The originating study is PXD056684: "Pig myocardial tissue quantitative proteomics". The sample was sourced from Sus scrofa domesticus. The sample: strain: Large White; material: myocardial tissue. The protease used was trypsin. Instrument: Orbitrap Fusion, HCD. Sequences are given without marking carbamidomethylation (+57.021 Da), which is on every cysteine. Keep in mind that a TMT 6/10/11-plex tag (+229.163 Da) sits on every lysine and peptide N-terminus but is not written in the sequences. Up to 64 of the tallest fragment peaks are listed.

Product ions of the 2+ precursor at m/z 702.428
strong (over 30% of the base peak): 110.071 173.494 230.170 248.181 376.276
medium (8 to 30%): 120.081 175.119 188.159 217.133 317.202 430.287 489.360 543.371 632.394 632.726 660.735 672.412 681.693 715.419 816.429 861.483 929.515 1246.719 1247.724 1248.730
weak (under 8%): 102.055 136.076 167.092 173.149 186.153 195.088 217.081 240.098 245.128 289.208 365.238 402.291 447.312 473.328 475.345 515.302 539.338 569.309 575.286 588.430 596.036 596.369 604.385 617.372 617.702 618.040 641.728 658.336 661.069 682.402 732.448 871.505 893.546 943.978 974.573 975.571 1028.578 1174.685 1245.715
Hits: {"SLIEQEVK": 0.50, "SLLEQEVK": 0.50}
Mass alone cannot separate the I and L versions.
Fragment assignments for the leading candidate: tag ion 230.170, y1+ 376.276, b1+ 317.202, b2+ 430.287, b4+ 672.412, b6+ 929.515, b3+ 543.371, y5+ 861.483, y4-NH3+ 715.419, y6+ isotope 975.571, y2+ 475.345, a1+ 289.208, y4+ 732.448, y6+ 974.573, y3+ 604.385, imm. E 102.055, a2+ 402.291, b7+ 1028.578